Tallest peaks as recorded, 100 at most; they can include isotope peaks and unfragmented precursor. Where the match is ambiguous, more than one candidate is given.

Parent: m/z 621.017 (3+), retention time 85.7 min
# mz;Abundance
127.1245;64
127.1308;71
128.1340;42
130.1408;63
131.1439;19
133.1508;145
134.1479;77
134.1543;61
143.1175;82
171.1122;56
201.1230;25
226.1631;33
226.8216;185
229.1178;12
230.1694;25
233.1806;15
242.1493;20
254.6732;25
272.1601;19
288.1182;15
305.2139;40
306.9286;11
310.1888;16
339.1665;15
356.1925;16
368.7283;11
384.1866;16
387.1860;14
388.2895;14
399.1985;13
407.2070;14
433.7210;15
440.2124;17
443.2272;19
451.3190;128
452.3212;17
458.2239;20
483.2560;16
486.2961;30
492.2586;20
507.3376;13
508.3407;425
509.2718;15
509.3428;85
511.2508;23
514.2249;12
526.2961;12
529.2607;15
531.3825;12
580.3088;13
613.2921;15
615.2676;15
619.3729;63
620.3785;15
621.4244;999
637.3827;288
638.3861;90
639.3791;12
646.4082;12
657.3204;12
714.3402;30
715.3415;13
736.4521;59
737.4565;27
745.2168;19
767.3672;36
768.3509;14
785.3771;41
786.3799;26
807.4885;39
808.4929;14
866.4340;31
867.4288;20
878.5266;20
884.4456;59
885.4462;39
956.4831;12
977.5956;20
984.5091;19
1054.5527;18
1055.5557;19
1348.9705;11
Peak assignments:
- 451.3190: y1
- 226.1631: y1(2+)
- 508.3407: y2
- 254.6732: y2(2+)
- 637.3827: y3
- 736.4521: y4
- 368.7283: y4(2+)
- 807.4885: y5
- 878.5266: y6
- 977.5956: y7
- 171.1122: b2
- 272.1601: b3
- 387.1860: b4
- 458.2239: b5
- 529.2607: b6
- 657.3204: b7
- 785.3771: b8
- 884.4456: b9
- 1054.5527: b11
- 619.3729: y3-H2O
- 310.1888: y3-H2O(2+)
- 440.2124: b5-H2O
- 511.2508: b6-H2O
- 767.3672: b8-H2O
- 768.3509: b8-NH3
- 866.4340: b9-H2O
- 143.1175: a2
- 201.1230: internal VE-CO
- 229.1178: internal VE
- 242.1493: internal VAA
- 288.1182: internal TDA
- 356.1925: internal QQV
- 399.1985: internal AAQQ
- 305.2139: cleaved tag
- 127.1245: reporter ion
- 127.1308: reporter ion
- 128.1340: reporter ion
- 130.1408: reporter ion
- 131.1439: reporter ion
- 133.1508: reporter ion
- 134.1479: reporter ion
- 134.1543: reporter ion
- 452.3212: y1 isotope
- 509.3428: y2 isotope
- 620.3785: y3-H2O isotope
- 638.3861: y3 isotope
- 737.4565: y4 isotope
- 786.3799: b8 isotope
- 808.4929: y5 isotope
- 885.4462: b9 isotope
- 1055.5557: b11 isotope
Proposed sequence: GLTDAAQQVVAAVEGK(+304.21)
Confidence: almost certain
Calculated mass: 1860.0277 Da
Backbone bonds with an ion: 14 of 15
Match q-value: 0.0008
Precursor neutral mass: 1860.029 Da

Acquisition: The proteins had been digested by trypsin. For these measurements the instrument was Orbitrap Fusion Lumos.